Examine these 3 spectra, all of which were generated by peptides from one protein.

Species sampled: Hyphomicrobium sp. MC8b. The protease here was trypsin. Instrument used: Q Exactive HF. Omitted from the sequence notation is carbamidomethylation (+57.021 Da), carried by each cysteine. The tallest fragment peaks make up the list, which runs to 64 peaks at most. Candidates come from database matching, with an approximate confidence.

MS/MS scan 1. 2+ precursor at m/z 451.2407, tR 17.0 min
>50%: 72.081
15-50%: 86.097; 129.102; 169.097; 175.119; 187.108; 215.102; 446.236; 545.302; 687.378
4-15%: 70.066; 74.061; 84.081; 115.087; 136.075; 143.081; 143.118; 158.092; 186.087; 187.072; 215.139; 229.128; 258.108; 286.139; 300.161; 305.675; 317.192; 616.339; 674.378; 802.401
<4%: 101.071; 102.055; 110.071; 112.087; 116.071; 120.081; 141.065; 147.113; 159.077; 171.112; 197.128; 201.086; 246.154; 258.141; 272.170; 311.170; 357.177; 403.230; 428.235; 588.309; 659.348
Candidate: VDAAVEAAR 99%
Ion assignments: y1 (175.119) | y2 (246.154) | y3 (317.192) | y4 (446.236) | y5 (545.302) | y6 (616.339) | y7 (687.378) | y8 (802.401) | b2 (215.102) | b3 (286.139) | b4 (357.177) | y1-NH3 (158.092) | y2-NH3 (229.128) | y3-NH3 (300.161) | a2 (187.108) | a3 (258.141) | AA-CO internal (115.087) | AA internal (143.081) | AV-CO internal (143.118) | DA-CO internal (159.077) | AV internal (171.112) | DA internal (187.072) | EA internal (201.086) | DAA internal (258.108) | imm V (72.081) | imm E (102.055) | imm R-NH3 (112.087)

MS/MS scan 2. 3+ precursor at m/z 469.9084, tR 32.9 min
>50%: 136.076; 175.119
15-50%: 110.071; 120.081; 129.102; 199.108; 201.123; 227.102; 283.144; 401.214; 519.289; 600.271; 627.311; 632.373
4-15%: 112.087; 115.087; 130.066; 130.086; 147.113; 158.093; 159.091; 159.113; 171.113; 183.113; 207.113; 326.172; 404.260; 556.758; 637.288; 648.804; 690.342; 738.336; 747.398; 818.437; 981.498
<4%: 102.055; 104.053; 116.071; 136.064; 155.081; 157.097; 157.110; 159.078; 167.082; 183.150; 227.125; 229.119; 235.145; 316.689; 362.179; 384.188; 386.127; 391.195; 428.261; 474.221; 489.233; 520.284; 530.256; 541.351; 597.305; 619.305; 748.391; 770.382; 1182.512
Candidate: TPEVYADIDRTK 99%
Ion assignments: y1 (147.113) | y3 (404.260) | y4 (519.289) | y5 (632.373) | y5++ (316.689) | y6 (747.398) | y7 (818.437) | y8 (981.498) | b2 (199.108) | y1-H2O (129.102) | y1-NH3 (130.086) | y2-NH3++ (116.071) | a2 (171.113) | PEV internal (326.172) | PEVY internal (489.233) | imm E (102.055) | imm R-NH3 (112.087) | imm Y (136.076)

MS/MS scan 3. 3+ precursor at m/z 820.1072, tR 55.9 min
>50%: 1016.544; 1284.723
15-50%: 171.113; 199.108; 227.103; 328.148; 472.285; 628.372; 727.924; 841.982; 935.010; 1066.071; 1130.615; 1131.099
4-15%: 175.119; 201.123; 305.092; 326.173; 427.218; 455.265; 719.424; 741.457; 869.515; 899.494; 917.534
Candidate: TPEVYADIDRTKAEQLGVPISR 99%
Ion assignments: y1 (175.119) | y4 (472.285) | y6 (628.372) | y7 (741.457) | y8 (869.515) | y13++ (727.924) | y15++ (841.982) | y16++ (899.494) | y17++ (935.010) | y18++ (1016.544) | y19++ (1066.071) | y20++ (1130.615) | b2 (199.108) | b3 (328.148) | b4 (427.218) | y4-NH3 (455.265) | y13-NH3++ (719.424) | a2 (171.113) | IS internal (201.123) | PE internal (227.103)

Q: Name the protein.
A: Efflux pump membrane transporter (SAMN04488557_1866, A0A1I7NER9, Hyphomicrobium facile).

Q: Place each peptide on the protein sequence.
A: TPEVYADIDRTK (734-745), TPEVYADIDRTKAEQLGVPISR (734-755), VDAAVEAAR (971-979).

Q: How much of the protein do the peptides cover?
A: 31 of 1064 residues (3%).